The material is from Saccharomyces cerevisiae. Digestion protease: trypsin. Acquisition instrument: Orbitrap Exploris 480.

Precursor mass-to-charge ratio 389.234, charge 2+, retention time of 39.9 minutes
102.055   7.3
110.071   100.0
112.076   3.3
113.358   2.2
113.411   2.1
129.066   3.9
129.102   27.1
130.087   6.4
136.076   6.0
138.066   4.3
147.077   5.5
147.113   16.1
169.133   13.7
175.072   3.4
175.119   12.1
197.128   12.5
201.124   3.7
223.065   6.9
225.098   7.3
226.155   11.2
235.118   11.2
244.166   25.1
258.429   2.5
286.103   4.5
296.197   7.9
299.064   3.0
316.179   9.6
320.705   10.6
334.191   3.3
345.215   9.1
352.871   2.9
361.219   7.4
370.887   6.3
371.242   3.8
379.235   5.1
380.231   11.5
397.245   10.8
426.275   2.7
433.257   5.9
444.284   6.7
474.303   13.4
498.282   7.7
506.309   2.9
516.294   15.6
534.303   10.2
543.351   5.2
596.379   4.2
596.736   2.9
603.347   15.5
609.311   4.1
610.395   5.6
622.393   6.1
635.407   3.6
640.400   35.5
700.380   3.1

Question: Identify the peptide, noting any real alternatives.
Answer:
1. HPVVTPK - high

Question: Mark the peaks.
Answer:
110.071,imm(H)
129.102,y1-H2O
130.087,y1-NH3
147.113,y1
169.133,internal PV-CO
197.128,internal PV
201.124,internal VT
226.155,y2-H2O
235.118,b2
244.166,y2
296.197,internal PVV
316.179,b6^2+
320.705,y6^2+
334.191,b3
345.215,y3
380.231,prec-H2O^2+
397.245,internal PVVT
426.275,y4-H2O
433.257,b4
444.284,y4
506.309,a5
516.294,b5-H2O
534.303,b5
543.351,y5
622.393,y6-H2O
640.400,y6

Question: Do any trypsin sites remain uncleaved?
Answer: None present.

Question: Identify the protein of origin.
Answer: ATP synthase subunit e, mitochondrial (TIM11, P81449), residues 57 to 63.

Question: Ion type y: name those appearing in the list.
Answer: y1, y2, y3, y4, y5 and y6.